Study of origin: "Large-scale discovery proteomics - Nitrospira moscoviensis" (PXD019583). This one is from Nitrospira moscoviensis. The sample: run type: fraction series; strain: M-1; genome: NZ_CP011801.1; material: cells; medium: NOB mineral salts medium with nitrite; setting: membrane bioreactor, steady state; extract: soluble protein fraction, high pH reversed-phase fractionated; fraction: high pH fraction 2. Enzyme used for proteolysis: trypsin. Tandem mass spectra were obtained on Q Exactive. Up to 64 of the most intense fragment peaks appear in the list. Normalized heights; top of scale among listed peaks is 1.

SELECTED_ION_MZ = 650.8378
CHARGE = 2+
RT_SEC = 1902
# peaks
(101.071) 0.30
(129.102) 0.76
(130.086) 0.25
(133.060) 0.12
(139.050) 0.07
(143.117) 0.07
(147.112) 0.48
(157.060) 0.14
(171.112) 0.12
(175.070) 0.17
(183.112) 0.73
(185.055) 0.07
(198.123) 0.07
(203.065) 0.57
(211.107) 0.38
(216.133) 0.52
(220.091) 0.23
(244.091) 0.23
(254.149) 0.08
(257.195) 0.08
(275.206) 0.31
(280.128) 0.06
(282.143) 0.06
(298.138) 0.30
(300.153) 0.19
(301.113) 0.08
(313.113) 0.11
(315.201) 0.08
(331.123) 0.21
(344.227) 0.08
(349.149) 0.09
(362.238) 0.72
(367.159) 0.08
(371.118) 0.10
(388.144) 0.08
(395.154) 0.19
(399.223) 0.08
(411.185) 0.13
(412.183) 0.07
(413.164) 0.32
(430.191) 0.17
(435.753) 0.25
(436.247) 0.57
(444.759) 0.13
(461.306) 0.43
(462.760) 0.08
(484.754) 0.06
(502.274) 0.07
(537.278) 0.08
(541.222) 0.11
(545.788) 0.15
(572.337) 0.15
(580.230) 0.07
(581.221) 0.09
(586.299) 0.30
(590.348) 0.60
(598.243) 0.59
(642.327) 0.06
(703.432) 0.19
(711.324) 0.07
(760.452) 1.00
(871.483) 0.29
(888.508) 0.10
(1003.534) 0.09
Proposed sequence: (pyro)-QVSDQGIEVSKK, high, 99%
Precursor error: -4.6 ppm | Matched intensity: 89% | Bond coverage: 10 of 11 | Protein: Uncharacterized protein (NITMOv2_3600, A0A0K2GHA6) | Protein's organism: Nitrospira moscoviensis
Fragment ions:
147.112,y1
275.206,y2
362.238,y3
461.306,y4
590.348,y5
703.432,y6
760.452,y7
888.508,y8
444.759,y8^2
1003.534,y9
502.274,y9^2
545.788,y10^2
211.107,b2
298.138,b3
413.164,b4
541.222,b5
598.243,b6
711.324,b7
129.102,y1-18
130.086,y1-17
257.195,y2-18
344.227,y3-18
572.337,y5-18
871.483,y8-17
435.753,y8-18^2
436.247,y8-17^2
537.278,y10-17^2
280.128,b3-18
395.154,b4-18
580.230,b6-18
581.221,b6-17
183.112,a2
642.327,prec-17^2
143.117,GI-28 internal
171.112,GI internal
175.070,SD-28 internal
185.055,SD-18 internal
198.123,SK-18 internal
203.065,SD internal
216.133,SK internal
244.091,DQ internal
282.143,GIE-18 internal
300.153,GIE internal
301.113,DQG internal
313.113,SDQ-18 internal
315.201,VSK internal
331.123,SDQ internal
388.144,SDQG internal
399.223,GIEV internal
430.191,VSDQ internal
101.071,immonium Q